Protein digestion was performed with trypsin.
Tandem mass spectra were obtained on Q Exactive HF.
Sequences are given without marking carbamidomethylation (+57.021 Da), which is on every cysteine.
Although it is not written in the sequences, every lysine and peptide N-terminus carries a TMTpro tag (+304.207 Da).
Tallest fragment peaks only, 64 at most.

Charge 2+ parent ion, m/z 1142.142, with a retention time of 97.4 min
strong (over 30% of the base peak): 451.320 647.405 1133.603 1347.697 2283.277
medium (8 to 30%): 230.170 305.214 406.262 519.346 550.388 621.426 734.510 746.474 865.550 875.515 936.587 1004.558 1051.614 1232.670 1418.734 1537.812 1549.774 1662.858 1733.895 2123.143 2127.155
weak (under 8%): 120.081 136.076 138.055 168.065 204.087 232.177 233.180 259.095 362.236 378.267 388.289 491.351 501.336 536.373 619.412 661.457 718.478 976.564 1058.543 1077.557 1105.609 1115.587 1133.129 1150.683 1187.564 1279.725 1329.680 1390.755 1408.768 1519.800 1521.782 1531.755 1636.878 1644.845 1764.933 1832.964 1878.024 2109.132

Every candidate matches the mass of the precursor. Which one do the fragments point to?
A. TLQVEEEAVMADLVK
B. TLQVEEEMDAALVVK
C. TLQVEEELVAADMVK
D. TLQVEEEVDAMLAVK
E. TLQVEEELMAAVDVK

Candidate D. b and y ion matches: 18 for A, 18 for B, 18 for C, 28 for D and 19 for E.

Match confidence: confident, 99%
Identified fragments:
259.095 int EE
305.214 intact tag
378.267 a1
406.262 b1
451.320 y1
491.351 a2
501.336 b2-18
519.346 b2
550.388 y2
619.412 a3
621.426 y3
647.405 b3
718.478 a4
734.510 y4
746.474 b4
865.550 y5
875.515 b5
936.587 y6
976.564 a6
1004.558 b6
1051.614 y7
1105.609 a7
1115.587 b7-18
1133.129 precursor-18^2+
1133.603 b7
1150.683 y8
1232.670 b8
1279.725 y9
1329.680 b9-18
1347.697 b9
1390.755 y10-18
1408.768 y10
1418.734 b10
1519.800 y11-18
1521.782 a11
1531.755 b11-18
1537.812 y11
1549.774 b11
1636.878 y12
1644.845 b12-18
1662.858 b12
1733.895 b13
1764.933 y13
1832.964 b14
1878.024 y14
2283.277 precursor